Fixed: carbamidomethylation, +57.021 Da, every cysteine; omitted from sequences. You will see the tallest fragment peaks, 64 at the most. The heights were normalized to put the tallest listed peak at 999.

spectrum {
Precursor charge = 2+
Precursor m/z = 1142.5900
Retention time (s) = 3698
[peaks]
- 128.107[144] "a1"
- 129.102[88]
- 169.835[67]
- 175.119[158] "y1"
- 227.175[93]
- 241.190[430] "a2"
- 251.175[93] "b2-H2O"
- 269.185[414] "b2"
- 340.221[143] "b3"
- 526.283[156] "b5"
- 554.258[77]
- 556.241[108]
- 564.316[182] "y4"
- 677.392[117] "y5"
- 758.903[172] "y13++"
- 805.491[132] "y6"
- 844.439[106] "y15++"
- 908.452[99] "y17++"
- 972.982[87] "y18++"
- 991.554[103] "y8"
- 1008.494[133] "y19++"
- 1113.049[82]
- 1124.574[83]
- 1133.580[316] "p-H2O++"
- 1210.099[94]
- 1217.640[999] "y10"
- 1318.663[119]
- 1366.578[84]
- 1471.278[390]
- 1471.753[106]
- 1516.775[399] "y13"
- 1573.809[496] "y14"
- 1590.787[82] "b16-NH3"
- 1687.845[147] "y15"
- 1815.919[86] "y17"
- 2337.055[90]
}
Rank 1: [Acetyl]-IIAEGANGPTTPEADKIFLER (fair)

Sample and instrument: Sample origin: Homo sapiens. Conditions of this sample: run type: fraction series; material: kidney cortex biopsy, pooled; fraction: gel slice 13. Proteolytic enzyme: trypsin. Measurements were performed with Q Exactive HF as the instrument.